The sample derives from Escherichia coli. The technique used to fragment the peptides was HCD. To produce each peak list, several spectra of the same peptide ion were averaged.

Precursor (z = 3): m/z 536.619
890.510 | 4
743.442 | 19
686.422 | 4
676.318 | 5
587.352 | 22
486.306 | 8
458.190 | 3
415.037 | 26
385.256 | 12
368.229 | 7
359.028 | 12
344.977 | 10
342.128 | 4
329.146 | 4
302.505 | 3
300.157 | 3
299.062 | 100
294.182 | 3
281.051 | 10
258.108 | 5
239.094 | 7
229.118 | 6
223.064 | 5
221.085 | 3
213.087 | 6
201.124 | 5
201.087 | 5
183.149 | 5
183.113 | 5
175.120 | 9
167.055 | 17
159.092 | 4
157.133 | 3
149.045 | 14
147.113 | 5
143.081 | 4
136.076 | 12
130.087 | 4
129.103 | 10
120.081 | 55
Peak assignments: y1 +R 175.120, y3 +PI 385.256, y4 +T 486.306, y5 +T 587.352, y5^2 294.182, y6 +V 686.422, y7 +G 743.442, y8 +F 890.510, b2 +ID 229.118, b3 +A 300.157, y3-17 368.229, a2 201.124, int DAA 258.108, int DAAA 329.146, F immonium 120.081
Potential peptides:
- IDAAAEFFGVTTPIR, confident, 99%
Modified residues: none
Monoisotopic mass: 1606.8355 Da
Protein's organism: Escherichia coli
Stretches of unproven order: I1-D2, A4-F7, P13-I14